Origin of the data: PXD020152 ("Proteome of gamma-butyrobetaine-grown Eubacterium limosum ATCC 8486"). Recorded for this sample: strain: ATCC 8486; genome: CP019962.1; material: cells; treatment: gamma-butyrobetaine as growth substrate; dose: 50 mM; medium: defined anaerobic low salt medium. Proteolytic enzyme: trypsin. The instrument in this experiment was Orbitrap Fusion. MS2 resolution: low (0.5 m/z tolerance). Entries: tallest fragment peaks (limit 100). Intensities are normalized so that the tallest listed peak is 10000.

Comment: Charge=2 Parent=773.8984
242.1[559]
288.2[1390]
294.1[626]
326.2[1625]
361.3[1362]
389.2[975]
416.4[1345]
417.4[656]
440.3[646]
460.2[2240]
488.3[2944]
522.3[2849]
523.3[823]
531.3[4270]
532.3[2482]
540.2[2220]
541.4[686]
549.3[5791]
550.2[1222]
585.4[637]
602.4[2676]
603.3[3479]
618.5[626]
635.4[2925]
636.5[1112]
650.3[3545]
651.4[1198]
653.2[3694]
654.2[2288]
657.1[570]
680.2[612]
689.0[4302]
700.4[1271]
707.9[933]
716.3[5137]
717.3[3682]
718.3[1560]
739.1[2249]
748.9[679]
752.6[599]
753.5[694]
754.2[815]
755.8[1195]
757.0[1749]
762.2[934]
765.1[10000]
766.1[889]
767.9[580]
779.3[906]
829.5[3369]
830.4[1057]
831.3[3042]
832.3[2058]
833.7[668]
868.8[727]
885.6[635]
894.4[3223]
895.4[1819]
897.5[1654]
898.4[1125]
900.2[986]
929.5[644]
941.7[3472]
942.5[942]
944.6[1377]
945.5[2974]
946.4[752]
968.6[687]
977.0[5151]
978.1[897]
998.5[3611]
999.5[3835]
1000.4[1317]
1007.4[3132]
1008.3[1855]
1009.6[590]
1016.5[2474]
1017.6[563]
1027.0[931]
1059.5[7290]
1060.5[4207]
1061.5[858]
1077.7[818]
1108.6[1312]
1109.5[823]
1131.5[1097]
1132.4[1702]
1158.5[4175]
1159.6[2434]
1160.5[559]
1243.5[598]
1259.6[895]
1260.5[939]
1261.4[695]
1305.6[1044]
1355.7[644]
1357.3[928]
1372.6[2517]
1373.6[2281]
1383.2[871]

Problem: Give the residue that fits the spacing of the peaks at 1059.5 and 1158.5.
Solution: That is a gap of 99.0, so it matches valine (V) (residue mass 99.1).

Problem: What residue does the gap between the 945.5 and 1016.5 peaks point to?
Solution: A gap of 71.0 fits alanine (A), residue mass 71.0.

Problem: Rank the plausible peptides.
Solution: GLAFVDDLNADQIR
Conf.: confident, 99%

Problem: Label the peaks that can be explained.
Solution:
765.1,parent-H2O++
1059.5,y9
716.3,y6
689.0,y12++
531.3,y4
1060.5,y9 13C
1158.5,y10
999.5,b10-NH3
653.2,y11++
998.5,b10-H2O
603.3,b6
829.5,y7
831.3,b8
945.5,b9
488.3,b5
602.4,y5
1372.6,b13
1016.5,b10
1159.6,y10 13C
1373.6,b13 13C
460.2,a5
832.3,b8 13C
288.2,y2
944.6,y8
361.3,a4
1000.4,b10-NH3 13C
700.4,b7-H2O
1131.5,b11
830.4,y7 13C
1305.6,y11
389.2,b4
1259.6,b12
946.4,b9 13C
1355.7,b13-NH3
1017.6,b10 13C
242.1,b3

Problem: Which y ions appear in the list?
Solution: y2, y4, y5, y6, y7, y8, y9, y10, y11 and y12.

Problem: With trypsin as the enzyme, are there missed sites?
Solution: There are none.